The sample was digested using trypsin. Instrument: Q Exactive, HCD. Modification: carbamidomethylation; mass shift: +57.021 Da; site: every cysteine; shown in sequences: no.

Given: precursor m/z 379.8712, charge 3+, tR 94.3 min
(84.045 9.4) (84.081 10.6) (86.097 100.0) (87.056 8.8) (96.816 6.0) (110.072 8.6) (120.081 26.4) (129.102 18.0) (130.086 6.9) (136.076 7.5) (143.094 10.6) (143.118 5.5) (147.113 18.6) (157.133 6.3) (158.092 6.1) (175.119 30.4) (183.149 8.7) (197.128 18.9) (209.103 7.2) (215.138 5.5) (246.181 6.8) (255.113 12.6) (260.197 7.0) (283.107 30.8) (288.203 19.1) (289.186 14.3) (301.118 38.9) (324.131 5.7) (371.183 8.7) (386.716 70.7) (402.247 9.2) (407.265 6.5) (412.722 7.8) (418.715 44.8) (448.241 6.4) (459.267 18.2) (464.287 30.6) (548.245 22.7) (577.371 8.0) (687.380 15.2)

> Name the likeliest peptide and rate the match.
ELAHDLGNLR (confidence 99%)

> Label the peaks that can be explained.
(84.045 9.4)[imm E-H2O] (84.081 10.6)[?] (86.097 100.0)[imm L/I] (87.056 8.8)[imm N] (96.816 6.0)[?] (110.072 8.6)[imm H] (120.081 26.4)[?] (129.102 18.0)[?] (130.086 6.9)[?] (136.076 7.5)[?] (143.094 10.6)[?] (143.118 5.5)[?] (147.113 18.6)[?] (157.133 6.3)[?] (158.092 6.1)[y1-NH3] (175.119 30.4)[y1] (183.149 8.7)[?] (197.128 18.9)[?] (209.103 7.2)[?] (215.138 5.5)[a2] (246.181 6.8)[?] (255.113 12.6)[?] (260.197 7.0)[?] (283.107 30.8)[?] (288.203 19.1)[y2] (289.186 14.3)[?] (301.118 38.9)[?] (324.131 5.7)[internal AHD] (371.183 8.7)[?] (386.716 70.7)[?] (402.247 9.2)[y3] (407.265 6.5)[?] (412.722 7.8)[y7^2] (418.715 44.8)[?] (448.241 6.4)[y8^2] (459.267 18.2)[y4] (464.287 30.6)[?] (548.245 22.7)[b5-H2O] (577.371 8.0)[?] (687.380 15.2)[y6]